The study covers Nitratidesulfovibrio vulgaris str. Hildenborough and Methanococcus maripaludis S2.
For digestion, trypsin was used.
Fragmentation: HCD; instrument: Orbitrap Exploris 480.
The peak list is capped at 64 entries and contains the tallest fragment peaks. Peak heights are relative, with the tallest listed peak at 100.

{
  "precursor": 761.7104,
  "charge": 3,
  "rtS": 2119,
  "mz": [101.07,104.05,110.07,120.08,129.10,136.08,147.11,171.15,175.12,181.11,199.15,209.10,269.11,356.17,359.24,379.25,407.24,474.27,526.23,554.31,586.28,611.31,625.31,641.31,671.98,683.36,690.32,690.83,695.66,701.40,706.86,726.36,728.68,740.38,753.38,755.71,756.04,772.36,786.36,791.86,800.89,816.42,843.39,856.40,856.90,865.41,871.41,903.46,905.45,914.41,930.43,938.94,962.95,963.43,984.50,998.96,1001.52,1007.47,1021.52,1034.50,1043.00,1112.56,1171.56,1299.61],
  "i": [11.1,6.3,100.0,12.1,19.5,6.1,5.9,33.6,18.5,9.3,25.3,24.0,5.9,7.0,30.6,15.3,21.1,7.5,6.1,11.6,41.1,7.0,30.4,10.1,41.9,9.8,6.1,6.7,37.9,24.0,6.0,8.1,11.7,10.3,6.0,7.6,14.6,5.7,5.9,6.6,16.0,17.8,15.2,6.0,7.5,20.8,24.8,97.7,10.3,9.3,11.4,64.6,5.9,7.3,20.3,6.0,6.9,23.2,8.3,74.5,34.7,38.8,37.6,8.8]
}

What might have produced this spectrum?
VVAHFEGMLQHMSDNLDALR (0.99)

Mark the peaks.
101.07 imm(Q); 104.05 imm(M); 110.07 imm(H); 120.08 imm(F); 171.15 a2; 175.12 y1; 181.11 internal AH-CO; 199.15 b2; 209.10 internal AH; 269.11 internal HM; 356.17 internal AHF; 359.24 y3; 379.25 a4; 407.24 b4; 474.27 y4; 554.31 b5; 586.28 y10²⁺; 625.31 b11²⁺; 641.31 y11-H2O²⁺; 671.98 y17³⁺; 683.36 b6; 690.83 b12²⁺; 695.66 y18³⁺; 701.40 y6; 706.86 y12²⁺; 728.68 y19³⁺; 740.38 b7; 755.71 precursor-H2O³⁺; 756.04 precursor-NH3³⁺; 791.86 b14²⁺; 800.89 y14²⁺; 816.42 y7; 856.40 y15-H2O²⁺; 856.90 y15-H2O²⁺+i; 865.41 y15²⁺; 871.41 b8; 903.46 y8; 930.43 y16-NH3²⁺; 938.94 y16²⁺; 984.50 b9; 998.96 y17-NH3²⁺; 1007.47 y17²⁺; 1034.50 y9; 1043.00 y18²⁺; 1112.56 b10; 1171.56 y10; 1299.61 y11